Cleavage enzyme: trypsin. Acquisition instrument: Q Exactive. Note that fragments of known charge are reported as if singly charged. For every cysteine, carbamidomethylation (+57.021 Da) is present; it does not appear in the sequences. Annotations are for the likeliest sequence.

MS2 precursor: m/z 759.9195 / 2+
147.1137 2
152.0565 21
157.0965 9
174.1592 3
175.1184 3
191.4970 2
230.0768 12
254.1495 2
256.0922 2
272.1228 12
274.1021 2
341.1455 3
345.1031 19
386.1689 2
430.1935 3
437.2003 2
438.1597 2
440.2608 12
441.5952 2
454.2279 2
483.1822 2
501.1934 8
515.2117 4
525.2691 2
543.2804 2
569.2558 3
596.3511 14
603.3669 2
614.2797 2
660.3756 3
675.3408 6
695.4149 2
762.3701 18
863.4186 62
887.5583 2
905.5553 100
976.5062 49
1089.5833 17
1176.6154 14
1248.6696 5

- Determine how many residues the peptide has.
  It contains 15 residues.

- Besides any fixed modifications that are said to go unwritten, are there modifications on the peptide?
  No, none to report.

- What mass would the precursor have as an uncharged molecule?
  Evaluating 2 × (m/z − 1.00728) gives 1517.824 Da.

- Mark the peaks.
  y1 = 147.1137, y4 = 440.2608, y6 = 596.3511, y7 = 695.4149, y9 = 905.5553, b2 = 157.0965, b4 = 386.1689, b5 = 501.1934, b6 = 614.2797, b5-H2O = 483.1822, NDD internal = 345.1031

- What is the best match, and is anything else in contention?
    GVNDDIPLVGVHGVK	very strong, 98%

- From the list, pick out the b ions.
  b2, b4, b5 and b6.

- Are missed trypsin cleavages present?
  There are none.